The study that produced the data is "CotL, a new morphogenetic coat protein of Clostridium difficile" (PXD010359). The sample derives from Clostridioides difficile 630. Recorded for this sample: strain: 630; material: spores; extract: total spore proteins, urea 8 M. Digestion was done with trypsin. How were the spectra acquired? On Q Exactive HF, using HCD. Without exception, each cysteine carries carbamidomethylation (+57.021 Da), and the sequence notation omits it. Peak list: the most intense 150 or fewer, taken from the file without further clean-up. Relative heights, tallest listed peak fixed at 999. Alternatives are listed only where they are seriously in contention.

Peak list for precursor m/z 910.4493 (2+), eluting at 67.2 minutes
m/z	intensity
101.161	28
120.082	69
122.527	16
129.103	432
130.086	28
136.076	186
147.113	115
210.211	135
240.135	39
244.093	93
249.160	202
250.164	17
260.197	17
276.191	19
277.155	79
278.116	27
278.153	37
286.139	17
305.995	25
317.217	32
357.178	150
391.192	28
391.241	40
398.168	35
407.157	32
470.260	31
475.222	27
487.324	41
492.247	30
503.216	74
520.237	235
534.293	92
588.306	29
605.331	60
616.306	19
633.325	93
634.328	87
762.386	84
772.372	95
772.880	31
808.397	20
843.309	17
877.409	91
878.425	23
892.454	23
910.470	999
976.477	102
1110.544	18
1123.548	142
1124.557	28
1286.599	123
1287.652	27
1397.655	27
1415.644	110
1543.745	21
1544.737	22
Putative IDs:
1) YIKEYFVDCDGLGIK (99%)
Mods: only the fixed ones
Elemental formula: C84H126N18O25S
Theoretical neutral mass: 1818.8862 Da
Matched intensity: 47%
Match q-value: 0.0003
Taxon: Clostridioides difficile
Measured neutral mass: 1818.884 Da
Residues whose order the peaks leave open: Y1-I2, C9-D10, G11-L12
Annotated peaks:
- 120.08: imm. F
- 129.10: y1-H2O
- 130.09: y1-NH3
- 136.08: imm. Y
- 147.11: y1
- 249.16: a2
- 250.16: a2 iso1
- 260.20: y2
- 277.16: b2
- 286.14: DGL internal
- 317.22: y3
- 487.32: y5
- 534.29: b4
- 762.39: y7
- 772.37: y13++
- 772.88: y13++ iso1
- 877.41: y8
- 976.48: y9
- 1123.55: y10
- 1124.56: y10 iso1
- 1286.60: y11
- 1397.66: y12-H2O
- 1415.64: y12
- 1543.75: y13
- 1544.74: y13 iso1